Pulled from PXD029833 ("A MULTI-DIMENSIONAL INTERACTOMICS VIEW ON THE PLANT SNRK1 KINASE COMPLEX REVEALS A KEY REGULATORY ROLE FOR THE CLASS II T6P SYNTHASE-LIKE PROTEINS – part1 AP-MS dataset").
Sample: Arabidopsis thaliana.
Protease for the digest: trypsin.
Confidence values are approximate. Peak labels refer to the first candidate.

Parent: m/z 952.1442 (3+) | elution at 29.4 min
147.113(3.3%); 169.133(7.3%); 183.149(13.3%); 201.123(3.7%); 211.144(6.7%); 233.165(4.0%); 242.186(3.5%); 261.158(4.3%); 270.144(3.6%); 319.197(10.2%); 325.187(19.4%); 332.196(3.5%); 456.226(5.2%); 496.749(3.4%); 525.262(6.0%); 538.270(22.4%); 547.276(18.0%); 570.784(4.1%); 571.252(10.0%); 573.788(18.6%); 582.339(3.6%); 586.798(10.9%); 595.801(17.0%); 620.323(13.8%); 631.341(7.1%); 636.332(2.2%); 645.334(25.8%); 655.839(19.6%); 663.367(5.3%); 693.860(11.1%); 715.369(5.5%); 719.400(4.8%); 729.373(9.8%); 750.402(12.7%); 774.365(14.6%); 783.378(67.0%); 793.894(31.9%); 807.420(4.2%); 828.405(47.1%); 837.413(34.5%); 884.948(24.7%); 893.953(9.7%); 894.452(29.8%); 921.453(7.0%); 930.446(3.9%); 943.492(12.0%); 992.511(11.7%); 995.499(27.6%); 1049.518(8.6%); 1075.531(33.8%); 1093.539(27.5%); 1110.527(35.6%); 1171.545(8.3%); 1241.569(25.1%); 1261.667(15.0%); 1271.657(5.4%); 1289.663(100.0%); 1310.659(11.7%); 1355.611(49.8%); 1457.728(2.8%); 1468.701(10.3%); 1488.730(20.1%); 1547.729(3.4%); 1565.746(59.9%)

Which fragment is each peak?
  147.113 y1
  183.149 internal-PI-CO
  201.123 y2-NH3
  211.144 internal-PI
  233.165 a2
  261.158 b2
  270.144 internal-ATP
  319.197 y3
  325.187 internal-PIN
  332.196 b3
  456.226 internal-PINM
  496.749 b9^2+
  538.270 b10-H2O^2+
  547.276 b10^2+
  571.252 internal-PINMD
  582.339 b5
  586.798 b11-H2O^2+
  595.801 b11^2+
  636.332 b12-H2O^2+
  645.334 b12^2+
  663.367 y7
  693.860 b13^2+
  719.400 b6
  750.402 y8
  774.365 y16-H2O^2+
  783.378 y16^2+
  807.420 b15^2+
  894.452 y10
  921.453 b8
  995.499 y11
  1075.531 b10-H2O
  1093.539 b10
  1110.527 y12
  1241.569 y13
  1261.667 a12
  1271.657 b12-H2O
  1289.663 b12
  1355.611 y14
  1468.701 y15
  1547.729 y16-H2O
  1565.746 y16

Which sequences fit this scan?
{"LFAIHHDSATPVPINMDTGSSSSGITAK": "99%"}

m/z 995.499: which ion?
The ion y11 gives the peak at m/z 995.499; it corresponds to the last 11 residues (TGSSSSGITAK), charge 1+.

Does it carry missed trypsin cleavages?
No, none.

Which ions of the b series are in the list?
b2, b3, b5, b6, b8, b9, b10, b11, b12, b13 and b15.

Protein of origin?
GTPase LSG1-1 (LSG1-1, Q9SHS8), residues 61 to 88 (other genes whose proteins hold it: 2).